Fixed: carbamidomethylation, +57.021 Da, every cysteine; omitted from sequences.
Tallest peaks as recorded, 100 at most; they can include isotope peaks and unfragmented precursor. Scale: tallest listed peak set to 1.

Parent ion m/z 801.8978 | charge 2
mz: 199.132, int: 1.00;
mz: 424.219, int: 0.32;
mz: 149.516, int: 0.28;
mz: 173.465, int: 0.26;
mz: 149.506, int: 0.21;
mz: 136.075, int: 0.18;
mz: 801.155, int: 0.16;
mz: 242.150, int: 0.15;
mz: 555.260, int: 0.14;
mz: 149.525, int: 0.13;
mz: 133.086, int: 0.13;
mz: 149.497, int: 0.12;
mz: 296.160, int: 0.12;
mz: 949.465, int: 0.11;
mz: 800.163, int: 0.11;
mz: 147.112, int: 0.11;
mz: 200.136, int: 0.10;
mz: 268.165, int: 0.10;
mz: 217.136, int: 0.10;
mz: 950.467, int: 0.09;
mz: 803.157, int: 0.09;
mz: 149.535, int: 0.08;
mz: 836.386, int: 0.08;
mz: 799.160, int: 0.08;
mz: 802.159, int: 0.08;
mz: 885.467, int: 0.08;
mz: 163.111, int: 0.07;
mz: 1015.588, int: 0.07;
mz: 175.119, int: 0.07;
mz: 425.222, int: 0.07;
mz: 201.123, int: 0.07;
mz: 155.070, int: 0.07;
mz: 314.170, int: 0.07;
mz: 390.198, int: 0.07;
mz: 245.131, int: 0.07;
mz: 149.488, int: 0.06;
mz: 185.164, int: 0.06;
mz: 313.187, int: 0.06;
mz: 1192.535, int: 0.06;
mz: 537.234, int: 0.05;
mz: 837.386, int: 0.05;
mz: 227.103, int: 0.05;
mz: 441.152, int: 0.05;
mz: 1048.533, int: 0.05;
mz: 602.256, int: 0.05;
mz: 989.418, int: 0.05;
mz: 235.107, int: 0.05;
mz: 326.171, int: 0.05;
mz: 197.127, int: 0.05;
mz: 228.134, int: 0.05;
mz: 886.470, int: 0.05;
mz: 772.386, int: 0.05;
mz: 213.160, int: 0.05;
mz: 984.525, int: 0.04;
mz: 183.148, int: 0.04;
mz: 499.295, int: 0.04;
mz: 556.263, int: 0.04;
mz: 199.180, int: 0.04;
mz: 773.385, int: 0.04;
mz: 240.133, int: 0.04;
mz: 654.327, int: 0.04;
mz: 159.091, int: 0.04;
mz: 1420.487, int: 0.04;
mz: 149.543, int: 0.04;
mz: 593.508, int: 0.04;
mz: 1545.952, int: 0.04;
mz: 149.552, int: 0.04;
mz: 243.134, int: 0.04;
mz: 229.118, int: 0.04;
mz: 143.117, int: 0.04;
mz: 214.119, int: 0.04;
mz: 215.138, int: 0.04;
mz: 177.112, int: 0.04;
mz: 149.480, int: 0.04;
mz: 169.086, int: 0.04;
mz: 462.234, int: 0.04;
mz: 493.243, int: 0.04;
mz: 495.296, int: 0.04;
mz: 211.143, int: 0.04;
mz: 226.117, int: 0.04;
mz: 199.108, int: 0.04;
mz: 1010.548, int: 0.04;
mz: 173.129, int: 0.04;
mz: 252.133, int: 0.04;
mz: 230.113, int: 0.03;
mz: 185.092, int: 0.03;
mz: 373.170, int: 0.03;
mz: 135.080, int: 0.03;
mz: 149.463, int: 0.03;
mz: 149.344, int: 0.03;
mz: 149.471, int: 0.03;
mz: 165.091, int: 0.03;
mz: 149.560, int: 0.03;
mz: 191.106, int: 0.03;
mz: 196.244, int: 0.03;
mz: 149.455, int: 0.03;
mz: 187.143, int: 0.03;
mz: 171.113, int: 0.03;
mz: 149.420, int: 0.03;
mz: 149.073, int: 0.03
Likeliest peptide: [Gln->pyro-Glu]-QAIQMVIDALM[Oxidation]NEK
Est. probability: 0.99
PTMs: cyclisation to pyroglutamate on the N-terminus and oxidation on M11 | Precursor error: +1.1 ppm | Matched intensity: 22% | Bond coverage: 8 of 13 | Precursor neutral mass: 1601.781 Da | Order not fixed by the main ion series: Q1-I3, D8-L10, N12-E13
Peak identities: 424.219 b4; 555.260 b5; 296.160 b3; 949.465 y8; 147.112 y1; 268.165 a3; 950.467 y8 13C; 836.386 y7; 885.467 y8-CH4SO; 425.222 b4 13C; 390.198 y3; 537.234 y4; 837.386 y7 13C; 1048.533 y9; 886.470 y8-CH4SO 13C; 772.386 y7-CH4SO; 556.263 b5 13C; 773.385 y7-CH4SO 13C; 654.327 b6; 373.170 y3-NH3

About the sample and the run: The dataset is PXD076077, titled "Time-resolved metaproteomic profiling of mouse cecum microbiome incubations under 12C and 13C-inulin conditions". Cecal microbial cells incubated anaerobically at 37 °C in 10-fold diluted Gifu medium with 4 g/l inulin or U-13C-inulin; proteins trypsin-digested; label-free DDA LC-MS/MS on Orbitrap Fusion. The protease used was trypsin. Spectra from Orbitrap Fusion, fragmentation method HCD.